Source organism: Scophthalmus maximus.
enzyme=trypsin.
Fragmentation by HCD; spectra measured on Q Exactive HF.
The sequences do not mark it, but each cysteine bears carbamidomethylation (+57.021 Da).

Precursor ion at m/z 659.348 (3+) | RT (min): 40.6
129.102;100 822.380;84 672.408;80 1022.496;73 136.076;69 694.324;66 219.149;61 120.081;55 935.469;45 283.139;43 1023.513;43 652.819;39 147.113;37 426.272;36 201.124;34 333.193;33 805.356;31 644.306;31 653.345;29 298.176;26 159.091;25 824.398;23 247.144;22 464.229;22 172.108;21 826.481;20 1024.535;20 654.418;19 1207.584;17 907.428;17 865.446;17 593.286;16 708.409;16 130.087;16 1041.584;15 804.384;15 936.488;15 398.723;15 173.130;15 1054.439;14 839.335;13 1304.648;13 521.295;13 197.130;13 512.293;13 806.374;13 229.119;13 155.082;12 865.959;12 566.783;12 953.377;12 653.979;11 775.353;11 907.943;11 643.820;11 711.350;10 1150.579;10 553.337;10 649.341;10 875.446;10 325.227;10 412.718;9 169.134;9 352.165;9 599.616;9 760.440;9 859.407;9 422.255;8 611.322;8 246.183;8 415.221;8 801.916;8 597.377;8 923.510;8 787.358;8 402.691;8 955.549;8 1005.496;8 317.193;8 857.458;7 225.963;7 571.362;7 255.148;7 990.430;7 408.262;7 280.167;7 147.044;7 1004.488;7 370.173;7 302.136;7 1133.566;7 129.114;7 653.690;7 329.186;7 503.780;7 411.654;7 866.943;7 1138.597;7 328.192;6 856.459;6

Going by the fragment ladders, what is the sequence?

Taking the precursor at m/z 659.348 with its charge of 3+, we get a neutral mass of 1975.022 Da.

y ladder (C-terminus first), start = water + proton (19.018):
y1 147.113: +128.095 = K
y2 333.193: +186.080 = W
y3 464.229: +131.036 = M
y4 593.286: +129.057 = E
y5 694.324: +101.038 = T
y6 822.380: +128.056 = Q
y7 935.469: +113.089 = L/I
y8 1022.496: +87.027 = S
y10 1207.584: +185.088 = a gap, perhaps A + N, or G + Q
y11 1304.648: +97.064 = P
Spacing between the final y ion and MH+: 671.38 = an unresolved gap

For the b series, read from the N-terminus and start from a proton (1.007):
b2 247.144: +246.137 = a gap, perhaps F + V
b? 571.362: +324.218 = an unresolved gap
b? 672.408: +101.046 = T
b? 826.481: +154.073 = a gap, perhaps G + P
b? 1041.584: +215.103 = a gap, perhaps N + T, or Q + S

Given the precursor mass, the b ion at 826.481 and the y ion at 1207.584 break bonds that are 57.03 apart: G
Given the precursor mass, the b ion at 826.481 and the y ion at 1022.496 break bonds that are 128.06 apart: Q

The steps fix [246.137 Da][324.218 Da]TPGQSLQTEMWK, where a mass stands for residues that they leave open. Read L as L or I.

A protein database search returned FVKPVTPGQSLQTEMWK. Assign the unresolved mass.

246.137 Da is FV, whose residues add up to 246.137.
324.218 Da is KPV, whose residues add up to 324.216.
The whole peptide comes to 1975.024 Da, against 1975.022 measured.

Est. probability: 99%
Annotation: y1-H2O 129.102, y6 822.380, b6 672.408, y8 1022.496, y5 694.324, a2 219.149, immonium F 120.081, y7 935.469, internal-PGQ 283.139, y11++ 652.819, y1 147.113, internal-KPVT 426.272, internal-VT 201.124, y2 333.193, y6-NH3 805.356, y11-NH3++ 644.306, precursor-H2O+++ 653.345, internal-PVT 298.176, immonium W 159.091, b2 247.144, y3 464.229, b8 826.481, b10-NH3 1024.535, y10 1207.584, y15++ 865.446, y4 593.286, y1-NH3 130.087, b10 1041.584, y6-H2O 804.384, internal-VT-CO 173.130, y11 1304.648, b10++ 521.295, internal-PV 197.130, b10-H2O++ 512.293, internal-PG 155.082, y9-H2O++ 566.783, y11-H2O++ 643.820, internal-VKP 325.227, internal-PV-CO 169.134, y6-H2O++ 402.691, y8-H2O M+1 1005.496, b5 571.362, internal-PVT-H2O 280.167, y8-H2O 1004.488, internal-PGQS 370.173, b6-NH3++ 328.192, y15-H2O++ 856.459